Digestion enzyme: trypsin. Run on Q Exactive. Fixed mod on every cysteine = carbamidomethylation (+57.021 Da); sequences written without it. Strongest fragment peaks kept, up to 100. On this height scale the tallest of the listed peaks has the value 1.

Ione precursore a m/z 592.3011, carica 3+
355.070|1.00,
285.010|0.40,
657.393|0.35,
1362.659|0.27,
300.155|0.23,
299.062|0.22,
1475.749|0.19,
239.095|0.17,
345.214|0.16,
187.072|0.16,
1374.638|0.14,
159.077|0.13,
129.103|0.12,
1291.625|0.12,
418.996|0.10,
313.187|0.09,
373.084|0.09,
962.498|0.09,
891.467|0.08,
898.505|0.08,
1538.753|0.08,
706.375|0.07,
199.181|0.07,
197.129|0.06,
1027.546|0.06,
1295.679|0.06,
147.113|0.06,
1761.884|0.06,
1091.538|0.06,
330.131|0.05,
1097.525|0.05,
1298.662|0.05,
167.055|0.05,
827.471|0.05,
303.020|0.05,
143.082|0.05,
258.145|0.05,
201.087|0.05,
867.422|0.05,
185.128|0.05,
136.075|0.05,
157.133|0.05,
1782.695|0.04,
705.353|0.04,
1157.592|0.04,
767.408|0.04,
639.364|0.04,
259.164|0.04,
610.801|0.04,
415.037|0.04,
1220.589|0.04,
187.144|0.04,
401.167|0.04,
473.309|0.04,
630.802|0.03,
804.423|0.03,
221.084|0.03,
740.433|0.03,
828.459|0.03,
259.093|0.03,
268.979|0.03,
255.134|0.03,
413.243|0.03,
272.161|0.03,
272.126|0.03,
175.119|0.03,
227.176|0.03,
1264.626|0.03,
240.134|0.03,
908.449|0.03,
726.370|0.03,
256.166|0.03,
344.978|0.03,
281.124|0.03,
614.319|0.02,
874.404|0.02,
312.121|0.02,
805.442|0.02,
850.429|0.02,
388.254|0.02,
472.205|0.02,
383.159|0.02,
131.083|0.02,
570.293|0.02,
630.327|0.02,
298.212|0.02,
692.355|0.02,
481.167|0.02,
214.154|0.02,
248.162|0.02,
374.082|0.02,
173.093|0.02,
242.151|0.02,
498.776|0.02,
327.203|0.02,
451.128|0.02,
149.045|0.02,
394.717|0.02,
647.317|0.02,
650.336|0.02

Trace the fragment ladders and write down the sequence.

The neutral mass is 1773.881 Da for the 3+ precursor at m/z 592.3011.

The y ladder begins at 19.018 (water plus a proton) and is read from the C-terminus:
y1 147.113: +128.095 = K
y2 248.162: +101.049 = T
y3 345.214: +97.052 = P
y4 473.309: +128.095 = K
y6 657.393: +184.084 = a gap consistent with P + S
y7 804.423: +147.030 = M(+15.99)
y8 891.467: +87.044 = S
y9 962.498: +71.031 = A
y10 1091.538: +129.040 = E
y11 1220.589: +129.051 = E
y12 1291.625: +71.036 = A
y13 1362.659: +71.034 = A
y14 1475.749: +113.090 = L/I
From the end of the y ladder to the whole peptide (MH+): 299.14 = residues not identified by this step

b ions in order from the N-terminus, measured from a proton (1.007):
b(n) 187.072: +186.065 = a gap consistent with W, or A + D, or E + G
b(n) 300.155: +113.083 = L/I
b(n) 413.243: +113.088 = L/I

The steps fix {186.065}LLAAEEASM(ox){184.084}KPTK, where a mass stands for residues that they leave open. Read L as L or I.

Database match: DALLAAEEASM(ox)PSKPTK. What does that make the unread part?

The gap of 186.065 is DA, calculated 186.064.
The gap of 184.084 is PS, calculated 184.085.
Peptide mass: 1773.882 Da (calculated).

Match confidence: 0.99
Labelled peaks:
mz,ion
129.103,y1-H2O
147.113,y1
159.077,a2
187.072,b2
248.162,y2
256.166,LAA internal
272.126,AAE internal
272.161,a3
298.212,ALL internal
300.155,b3
312.121,AEE-H2O internal
313.187,PSK internal
327.203,y3-H2O
330.131,AEE internal
345.214,y3
401.167,AAEE internal
413.243,b4
473.309,y4
610.801,y11(2+)
657.393,y6
740.433,y7-CH4SO
804.423,y7
891.467,y8
898.505,y9-CH4SO
962.498,y9
1027.546,y10-CH4SO
1091.538,y10
1220.589,y11
1291.625,y12
1298.662,y13-CH4SO
1362.659,y13
1475.749,y14